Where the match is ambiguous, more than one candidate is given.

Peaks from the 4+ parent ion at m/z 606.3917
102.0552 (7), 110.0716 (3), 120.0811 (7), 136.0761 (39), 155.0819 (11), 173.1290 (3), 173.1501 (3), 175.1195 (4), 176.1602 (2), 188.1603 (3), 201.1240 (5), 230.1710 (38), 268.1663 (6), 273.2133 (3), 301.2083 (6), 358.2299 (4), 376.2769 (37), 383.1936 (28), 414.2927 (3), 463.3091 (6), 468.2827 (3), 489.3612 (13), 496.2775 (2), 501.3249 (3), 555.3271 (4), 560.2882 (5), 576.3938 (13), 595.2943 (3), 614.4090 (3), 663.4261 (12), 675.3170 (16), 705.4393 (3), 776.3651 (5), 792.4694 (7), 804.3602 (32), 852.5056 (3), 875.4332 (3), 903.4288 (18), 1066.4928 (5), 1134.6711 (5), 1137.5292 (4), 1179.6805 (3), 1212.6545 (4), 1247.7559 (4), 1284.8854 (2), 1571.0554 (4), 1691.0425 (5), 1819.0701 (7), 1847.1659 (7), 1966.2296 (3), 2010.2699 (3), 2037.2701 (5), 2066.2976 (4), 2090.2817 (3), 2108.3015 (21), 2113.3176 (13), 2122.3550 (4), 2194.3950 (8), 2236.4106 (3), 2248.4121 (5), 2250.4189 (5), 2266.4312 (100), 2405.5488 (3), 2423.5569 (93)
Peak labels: 102.0552 -> imm E, 120.0811 -> imm F, 230.1710 -> cleaved tag, 273.2133 -> a1, 301.2083 -> b1, 376.2769 -> y1, 414.2927 -> b2, 463.3091 -> y2, 501.3249 -> b3, 576.3938 -> y3, 614.4090 -> b4, 705.4393 -> y4, 852.5056 -> y5, 1571.0554 -> b8, 1847.1659 -> b10, 2122.3550 -> y12
Possible sequences: {"[TMT6plex]-ALSLLK[TMT6plex]K[TMT6plex]EFELSK[TMT6plex]": 0.90}
Modified residues: a TMT 6/10/11-plex tag on the N-terminus, a TMT 6/10/11-plex tag on K6, a TMT 6/10/11-plex tag on K7 and a TMT 6/10/11-plex tag on K13 | Monoisotopic mass: 2421.5382 Da | Precursor error: -0.2 ppm | Intensity explained: 21% | Cleavages seen: 9 of 12 | Protein: Lon protease homolog, mitochondrial (LONP1, P36776)

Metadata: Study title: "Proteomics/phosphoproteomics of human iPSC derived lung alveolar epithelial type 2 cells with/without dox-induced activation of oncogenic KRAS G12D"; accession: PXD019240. In terms of species, the sample is from Homo sapiens. Conditions of this sample: strain: iPSC line with NKX2-1 GFP and SFTPC tdTomato reporters; material: iPSC-derived alveolar epithelial type 2 cells; genotype: doxycycline-inducible KRAS G12D in AAVS1; extract: whole proteome; tmt mix: doxycycline vs vehicle. Proteolysis: trypsin. Instrument of acquisition: Q Exactive HF-X. Note that fragments of known charge are reported as if singly charged.